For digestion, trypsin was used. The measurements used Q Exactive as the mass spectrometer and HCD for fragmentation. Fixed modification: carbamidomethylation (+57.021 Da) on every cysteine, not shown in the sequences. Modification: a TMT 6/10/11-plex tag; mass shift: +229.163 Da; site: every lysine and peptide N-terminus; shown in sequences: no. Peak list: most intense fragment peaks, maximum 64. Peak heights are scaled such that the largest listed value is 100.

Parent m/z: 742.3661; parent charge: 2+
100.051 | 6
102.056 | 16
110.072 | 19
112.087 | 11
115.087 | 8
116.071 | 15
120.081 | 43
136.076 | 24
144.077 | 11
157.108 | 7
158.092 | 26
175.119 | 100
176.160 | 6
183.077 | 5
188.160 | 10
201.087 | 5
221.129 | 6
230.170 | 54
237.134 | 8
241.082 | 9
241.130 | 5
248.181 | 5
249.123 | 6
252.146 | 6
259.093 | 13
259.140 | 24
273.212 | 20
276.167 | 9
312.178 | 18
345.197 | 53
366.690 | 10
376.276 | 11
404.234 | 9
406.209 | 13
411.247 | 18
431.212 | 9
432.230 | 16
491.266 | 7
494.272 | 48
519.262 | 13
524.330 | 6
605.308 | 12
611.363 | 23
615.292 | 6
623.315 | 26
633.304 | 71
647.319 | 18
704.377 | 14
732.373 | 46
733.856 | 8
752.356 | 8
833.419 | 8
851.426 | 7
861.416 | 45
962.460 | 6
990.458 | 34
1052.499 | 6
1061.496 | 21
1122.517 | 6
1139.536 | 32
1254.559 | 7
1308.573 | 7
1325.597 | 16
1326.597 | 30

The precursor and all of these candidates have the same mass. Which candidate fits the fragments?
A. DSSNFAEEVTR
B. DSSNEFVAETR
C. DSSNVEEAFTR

Choice C, DSSNVEEAFTR.

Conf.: high
Identified fragments: imm. E (102.056), imm. R-NH3 (112.087), imm. F (120.081), y1-H2O (157.108), y1-NH3 (158.092), y1 (175.119), EA-H2O internal (183.077), EA internal (201.087), FT-CO internal (221.129), cleaved tag (230.170), EE-H2O internal (241.082), FT internal (249.123), EE internal (259.093), y2-NH3 (259.140), y2 (276.167), b1 (345.197), a2 (404.234), y3-NH3 (406.209), b2 (432.230), a3 (491.266), y4 (494.272), b3 (519.262), y5-H2O (605.308), b4-H2O (615.292), y5 (623.315), b4 (633.304), a5 (704.377), b5 (732.373), parent-NH3++ (733.856), y6 (752.356), y7-H2O (833.419), y7 (851.426), b6 (861.416), a7 (962.460), b7 (990.458), y9 (1052.499), b8 (1061.496), y10-NH3 (1122.517), y10 (1139.536)